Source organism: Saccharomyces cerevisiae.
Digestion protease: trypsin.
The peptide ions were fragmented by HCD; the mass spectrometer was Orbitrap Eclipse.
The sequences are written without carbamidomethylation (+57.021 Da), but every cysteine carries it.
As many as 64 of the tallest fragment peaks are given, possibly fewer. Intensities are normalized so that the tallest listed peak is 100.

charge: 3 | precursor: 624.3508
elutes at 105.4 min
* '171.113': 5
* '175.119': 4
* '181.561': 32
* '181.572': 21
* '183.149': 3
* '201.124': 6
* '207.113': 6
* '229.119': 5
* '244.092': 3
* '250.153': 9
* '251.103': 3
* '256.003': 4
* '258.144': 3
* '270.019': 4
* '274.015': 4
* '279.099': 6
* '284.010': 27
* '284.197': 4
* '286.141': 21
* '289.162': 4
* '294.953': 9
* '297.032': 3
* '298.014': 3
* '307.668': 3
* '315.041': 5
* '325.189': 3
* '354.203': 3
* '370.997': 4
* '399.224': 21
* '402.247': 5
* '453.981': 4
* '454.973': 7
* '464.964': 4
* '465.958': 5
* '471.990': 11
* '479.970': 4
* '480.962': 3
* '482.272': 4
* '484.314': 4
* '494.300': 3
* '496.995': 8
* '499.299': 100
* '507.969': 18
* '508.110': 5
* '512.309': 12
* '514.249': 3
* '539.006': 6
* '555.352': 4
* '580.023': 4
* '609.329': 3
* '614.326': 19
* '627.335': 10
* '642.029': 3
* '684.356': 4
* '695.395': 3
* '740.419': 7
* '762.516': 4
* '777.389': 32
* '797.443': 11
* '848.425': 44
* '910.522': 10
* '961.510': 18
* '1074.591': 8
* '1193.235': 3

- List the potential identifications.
  GIDLLDK[Acetyl]LLAYDPINR
Probability: 0.99

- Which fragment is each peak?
  y1+ +R (175.119), y2+ +N (289.162), y3+ +I (402.247), y4+ +P (499.299), y4++ (250.153), y5+ +D (614.326), y5++ (307.668), y6+ +Y (777.389), y7+ +A (848.425), y8+ +L (961.510), y9+ +L (1074.591), b2+ +GI (171.113), b3+ +D (286.141), b4+ +L (399.224), b5+ +L (512.309), b6+ +D (627.335), b7+ +K[Acetyl] (797.443), b8+ +L (910.522), y4-NH3+ (482.272), b5-H2O+ (494.300), b6-H2O+ (609.329), a3+ (258.144), a5+ (484.314), internal ID-CO (201.124), internal ID (229.119), internal YD-CO (251.103), internal YD (279.099), internal K[Acetyl]L (284.197), internal PIN (325.189)

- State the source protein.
  Cyclin-dependent kinase 1 (CDC28, P00546), residues 268 to 283.

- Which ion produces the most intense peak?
  m/z 499.299 is labelled y4+, which refers to the last 4 residues (PINR), charge 1+.

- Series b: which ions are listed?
  b2, b3, b4, b5, b6, b7 and b8.